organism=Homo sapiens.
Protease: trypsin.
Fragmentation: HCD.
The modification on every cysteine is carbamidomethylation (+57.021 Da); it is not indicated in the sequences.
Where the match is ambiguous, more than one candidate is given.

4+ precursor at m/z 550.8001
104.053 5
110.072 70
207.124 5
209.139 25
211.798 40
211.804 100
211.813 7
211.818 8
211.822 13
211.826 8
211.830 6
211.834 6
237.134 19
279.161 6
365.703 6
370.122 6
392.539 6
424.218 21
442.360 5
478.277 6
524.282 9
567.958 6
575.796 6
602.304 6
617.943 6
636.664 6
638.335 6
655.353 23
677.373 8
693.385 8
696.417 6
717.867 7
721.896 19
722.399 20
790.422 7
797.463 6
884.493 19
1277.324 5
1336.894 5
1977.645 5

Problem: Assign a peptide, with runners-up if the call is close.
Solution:
1. HVSLSPHGPGPHLSTSHLALR (0.99)

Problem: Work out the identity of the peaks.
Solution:
  696.417 y6
  797.463 y7
  884.493 y8
  693.385 y13++
  721.896 y14++
  790.422 y15++
  655.353 y19+++
  237.134 b2
  524.282 b5
  602.304 b12++
  638.335 b19+++
  209.139 a2
  110.072 imm(H)
  722.399 y14++ iso1